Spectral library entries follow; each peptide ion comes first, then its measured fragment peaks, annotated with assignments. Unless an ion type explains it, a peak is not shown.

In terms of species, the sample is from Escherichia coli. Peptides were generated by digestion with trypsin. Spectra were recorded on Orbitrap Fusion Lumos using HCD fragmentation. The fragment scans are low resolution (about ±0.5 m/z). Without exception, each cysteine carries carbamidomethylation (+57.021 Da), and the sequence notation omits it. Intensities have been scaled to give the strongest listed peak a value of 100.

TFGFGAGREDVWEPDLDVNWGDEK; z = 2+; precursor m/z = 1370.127
129.19 45 y(1)-H2O
147.19 24 y(1)
159.08 55 immonium W
221.12 37 a(2)
258.18 85 y(2)-H2O
276.17 77 y(2)
306.11 24 b(3)
391.28 36 y(3)
448.21 100 y(4)
634.33 98 y(5)
635.34 23 y(5) 13C
731.32 25 y(6)-NH3
748.38 65 y(6)
749.34 36 y(6) 13C
847.44 38 y(7)
848.48 19 y(7) 13C
1038.52 100 b(10)
1039.51 57 b(10) 13C
1137.58 24 b(11)
1287.70 22 y(11)
1295.66 22 a(12)
1323.67 22 b(12)
1324.63 18 b(12) 13C
1452.66 43 b(13)
1453.69 39 b(13) 13C
P(correct): 0.99

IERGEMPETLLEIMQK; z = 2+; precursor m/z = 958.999
129.15 100 y(1)-H2O
147.18 46 y(1)
215.12 36 a(2)
243.20 59 b(2)
257.16 50 y(2)-H2O
275.24 40 y(2)
371.20 35 a(3)
406.25 61 y(3)
519.34 33 y(4)
522.40 75 b(9)^2
585.29 36 b(5)
716.34 45 b(6)
942.49 34 b(8)
1043.55 49 b(9)
1156.65 75 b(10)
1398.84 88 b(12)
1399.77 50 b(12) 13C
P(correct): 0.99

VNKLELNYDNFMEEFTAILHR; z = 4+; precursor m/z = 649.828
120.31 95 immonium F
136.34 100 immonium Y
175.34 61 y(1)
312.40 44 y(2)
408.42 33 y(3)-NH3
425.44 80 y(3)
538.48 60 y(4)
558.60 32 y(9)^2
609.53 71 y(5)
710.58 84 y(6)
711.56 33 y(6) 13C
857.61 61 y(7)
858.55 39 y(7) 13C
986.60 50 y(8)
987.61 31 y(8) 13C
1115.65 53 y(9)
1116.65 36 y(9) 13C
P(correct): 0.99

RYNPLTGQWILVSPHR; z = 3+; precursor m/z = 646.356
129.21 20 a(1)
136.16 17 immonium Y
159.09 78 immonium W
175.13 21 y(1)
373.37 14 b(6)^2
409.27 21 y(3)
434.26 27 b(3)
496.31 52 y(4)
497.30 18 y(4) 13C
558.97 31 b(9)^2
595.37 68 y(5)
596.38 19 y(5) 13C
708.44 100 y(6)
709.37 38 y(6) 13C
745.45 13 b(6)
802.45 11 b(7)
821.53 42 y(7)
822.59 16 y(7) 13C
930.52 71 b(8)
931.53 36 b(8) 13C
1007.63 16 y(8)
1116.65 26 b(9)
1117.59 22 b(9) 13C
P(correct): 0.99

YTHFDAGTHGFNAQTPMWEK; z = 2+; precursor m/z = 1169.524
110.19 22 immonium H
129.10 23 y(1)-H2O
147.10 22 y(1)
159.14 33 immonium W
258.17 22 y(2)-H2O
276.20 23 y(2)
384.19 36 b(3)-H2O
402.23 61 b(3)
462.29 57 y(3)
544.28 41 b(10)^2
549.25 16 b(4)
593.37 18 y(4)
664.38 31 b(5)
690.38 100 y(5)
691.43 22 y(5) 13C
710.50 22 b(13)^2
735.42 16 b(6)
791.36 22 y(6)
792.38 16 b(7)
875.40 16 b(8)-H2O
P(correct): 0.99